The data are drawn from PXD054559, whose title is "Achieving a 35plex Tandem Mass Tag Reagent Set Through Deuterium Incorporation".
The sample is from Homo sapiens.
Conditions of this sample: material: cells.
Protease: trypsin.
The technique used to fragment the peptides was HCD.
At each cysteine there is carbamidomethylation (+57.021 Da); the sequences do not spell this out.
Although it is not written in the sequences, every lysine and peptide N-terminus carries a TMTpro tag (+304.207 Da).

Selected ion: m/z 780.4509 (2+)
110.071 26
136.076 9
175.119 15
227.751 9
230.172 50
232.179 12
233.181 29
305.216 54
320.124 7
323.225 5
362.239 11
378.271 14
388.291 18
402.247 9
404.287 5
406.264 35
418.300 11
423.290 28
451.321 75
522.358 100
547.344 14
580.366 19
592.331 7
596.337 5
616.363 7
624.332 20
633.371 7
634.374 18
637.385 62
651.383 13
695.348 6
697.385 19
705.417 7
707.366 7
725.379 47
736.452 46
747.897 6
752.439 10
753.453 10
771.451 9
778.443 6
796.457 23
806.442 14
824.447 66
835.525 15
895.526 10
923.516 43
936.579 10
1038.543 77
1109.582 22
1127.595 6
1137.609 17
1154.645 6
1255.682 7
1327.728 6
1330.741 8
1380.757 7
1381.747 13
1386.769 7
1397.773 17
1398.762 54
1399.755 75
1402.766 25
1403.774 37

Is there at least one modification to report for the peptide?
Yep: dioxidation on W2.

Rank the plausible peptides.
#1 TW(diox)TVVDAK 0.90

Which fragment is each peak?
451.321 [y1] | 522.358 [y2] | 637.385 [y3] | 736.452 [y4] | 835.525 [y5] | 936.579 [y6] | 1154.645 [y7] | 406.264 [b1] | 624.332 [b2] | 725.379 [b3] | 824.447 [b4] | 923.516 [b5] | 1038.543 [b6] | 1109.582 [b7] | 1137.609 [y7-NH3] | 707.366 [b3-H2O] | 806.442 [b4-H2O] | 378.271 [a1] | 596.337 [a2] | 697.385 [a3] | 796.457 [a4] | 895.526 [a5] | 771.451 [precursor-H2O(2+)] | 320.124 [int. W(diox)T] | 305.216 [intact tag]